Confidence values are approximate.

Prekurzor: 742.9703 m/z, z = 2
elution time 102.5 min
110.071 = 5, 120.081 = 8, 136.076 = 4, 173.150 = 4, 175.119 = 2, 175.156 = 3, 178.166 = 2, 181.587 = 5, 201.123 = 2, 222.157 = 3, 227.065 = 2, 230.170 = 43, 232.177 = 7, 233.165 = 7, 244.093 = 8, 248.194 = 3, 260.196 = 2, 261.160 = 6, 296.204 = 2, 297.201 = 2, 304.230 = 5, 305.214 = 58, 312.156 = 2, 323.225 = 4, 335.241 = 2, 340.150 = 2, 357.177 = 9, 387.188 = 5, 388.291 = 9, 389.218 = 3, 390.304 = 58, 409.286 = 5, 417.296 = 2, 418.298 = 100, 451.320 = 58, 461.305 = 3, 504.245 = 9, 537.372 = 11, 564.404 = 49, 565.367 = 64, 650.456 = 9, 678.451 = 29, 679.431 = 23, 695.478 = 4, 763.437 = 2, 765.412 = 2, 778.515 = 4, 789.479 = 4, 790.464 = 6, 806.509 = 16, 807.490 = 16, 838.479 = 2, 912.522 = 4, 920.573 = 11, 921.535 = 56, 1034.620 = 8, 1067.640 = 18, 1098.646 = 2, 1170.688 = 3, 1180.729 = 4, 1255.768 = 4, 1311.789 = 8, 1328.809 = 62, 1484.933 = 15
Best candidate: (tmtpro)-IFLQDIK(tmtpro) (prob. 99%)
Calculated mass: 1483.9259 Da
Bond coverage: 6 of 6
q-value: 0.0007
Species: Mus musculus
Order not fixed by the main ion series: none
Fragment annotation: {"451.320": "y1", "564.404": "y2", "679.431": "y3", "807.490": "y4", "920.573": "y5", "1067.640": "y6", "418.298": "b1", "565.367": "b2", "678.451": "b3", "806.509": "b4", "921.535": "b5", "1034.620": "b6", "790.464": "y4-17", "789.479": "b4-17", "390.304": "a1", "537.372": "a2", "650.456": "a3", "778.515": "a4", "1484.933": "parent", "233.165": "FL-28 internal", "244.093": "QD internal", "261.160": "FL internal", "357.177": "LQD internal", "389.218": "FLQ internal", "504.245": "FLQD internal", "120.081": "immonium F", "305.214": "intact tag"}

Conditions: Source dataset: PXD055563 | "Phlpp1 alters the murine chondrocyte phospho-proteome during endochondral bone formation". In terms of species, the sample is from Mus musculus. Sample details: material: chondrocytes; extract: total protein (unenriched); fraction: 08. The proteins were cleaved with trypsin. The instrument in this experiment was Orbitrap Fusion Lumos.